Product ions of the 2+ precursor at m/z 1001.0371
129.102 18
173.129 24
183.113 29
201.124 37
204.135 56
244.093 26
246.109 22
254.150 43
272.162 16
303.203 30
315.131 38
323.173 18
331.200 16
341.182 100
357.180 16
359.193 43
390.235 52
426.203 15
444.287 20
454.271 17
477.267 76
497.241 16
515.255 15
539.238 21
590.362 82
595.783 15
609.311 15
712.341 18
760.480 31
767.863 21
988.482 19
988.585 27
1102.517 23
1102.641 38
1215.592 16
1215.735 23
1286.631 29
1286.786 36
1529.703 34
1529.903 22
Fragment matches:
341.182  b4-H2O
477.267  y5
204.135  y2
390.235  y4
359.193  b4
254.150  b3-H2O
315.131  internal NEA
201.124  b2
303.203  y3
183.113  b2-H2O
244.093  internal NE
173.129  a2
246.109  internal SAS
129.102  y1-H2O
454.271  b5-H2O
331.200  a4
357.180  internal INE
272.162  b3
Peptide candidates:
* LSASINEALNNNGILSSVGK 90%
Mass error: +2.9 ppm
Backbone bonds with an ion: 7 of 19

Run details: Source species: Homo sapiens. Sample details: clinical group: histologically normal; time: adult; material: adrenal gland; extract: SDS-PAGE gel protein fractionation; method: gel fractionation, LTQ Orbitrap Elite; fraction: 16. Ion dissociation was performed by HCD.